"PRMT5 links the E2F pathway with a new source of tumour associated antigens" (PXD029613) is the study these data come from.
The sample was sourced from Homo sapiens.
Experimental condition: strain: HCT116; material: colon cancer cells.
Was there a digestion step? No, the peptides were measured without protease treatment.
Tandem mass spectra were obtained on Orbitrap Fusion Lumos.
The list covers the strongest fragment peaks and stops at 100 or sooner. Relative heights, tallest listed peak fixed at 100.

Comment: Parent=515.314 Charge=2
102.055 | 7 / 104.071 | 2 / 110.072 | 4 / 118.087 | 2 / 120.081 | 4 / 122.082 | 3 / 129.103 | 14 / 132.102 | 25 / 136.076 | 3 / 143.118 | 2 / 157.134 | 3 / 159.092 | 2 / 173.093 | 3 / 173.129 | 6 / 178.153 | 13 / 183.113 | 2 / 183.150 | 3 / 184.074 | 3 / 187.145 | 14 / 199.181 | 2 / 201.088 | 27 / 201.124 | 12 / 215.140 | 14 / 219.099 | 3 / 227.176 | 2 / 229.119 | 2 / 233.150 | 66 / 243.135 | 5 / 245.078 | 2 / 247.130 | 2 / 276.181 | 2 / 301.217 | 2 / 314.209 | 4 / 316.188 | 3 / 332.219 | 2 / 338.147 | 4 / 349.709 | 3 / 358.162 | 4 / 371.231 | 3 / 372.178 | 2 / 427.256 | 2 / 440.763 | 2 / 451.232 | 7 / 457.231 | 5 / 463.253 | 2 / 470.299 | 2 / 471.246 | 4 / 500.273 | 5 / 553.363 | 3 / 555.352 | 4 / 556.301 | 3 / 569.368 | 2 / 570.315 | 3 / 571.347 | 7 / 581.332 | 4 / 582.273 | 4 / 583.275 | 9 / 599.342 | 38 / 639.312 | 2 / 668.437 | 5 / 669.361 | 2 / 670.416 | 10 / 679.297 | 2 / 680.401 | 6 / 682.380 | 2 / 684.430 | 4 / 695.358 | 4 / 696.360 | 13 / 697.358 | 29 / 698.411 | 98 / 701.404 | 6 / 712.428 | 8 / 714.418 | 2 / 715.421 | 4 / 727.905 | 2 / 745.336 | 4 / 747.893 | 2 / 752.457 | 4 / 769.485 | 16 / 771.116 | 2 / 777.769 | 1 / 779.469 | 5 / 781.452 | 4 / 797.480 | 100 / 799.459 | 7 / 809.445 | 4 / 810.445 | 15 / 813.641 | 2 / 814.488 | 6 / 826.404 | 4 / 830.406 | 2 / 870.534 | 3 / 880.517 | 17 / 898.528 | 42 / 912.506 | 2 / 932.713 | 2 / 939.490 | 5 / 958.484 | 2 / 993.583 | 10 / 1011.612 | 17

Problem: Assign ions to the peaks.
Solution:
102.06  a1
132.10  y1
173.13  VT-CO internal
183.11  VT-H2O internal
201.12  VT internal
215.14  a2
229.12  EV internal
233.15  y2
243.14  b2
314.21  y3-H2O
332.22  y3
349.71  b6++
371.23  b3
427.26  EVVV internal
440.76  b8-H2O++
470.30  IKEV internal
500.27  b4
571.35  a5
581.33  b5-H2O
599.34  b5
670.42  a6
680.40  b6-H2O
698.41  b6
769.49  y7-H2O
779.47  b7-H2O
797.48  b7
870.53  a8
880.52  b8-H2O
898.53  b8

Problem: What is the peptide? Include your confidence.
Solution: EIKEVVVTL
Confidence: fairly high

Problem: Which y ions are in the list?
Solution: y1, y2 and y3.

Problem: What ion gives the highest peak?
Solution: The signal at m/z 797.480 is annotated b7: the first 7 residues (EIKEVVV), charge 1+.

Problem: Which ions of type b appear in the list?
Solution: b2, b3, b4, b5, b6, b7 and b8.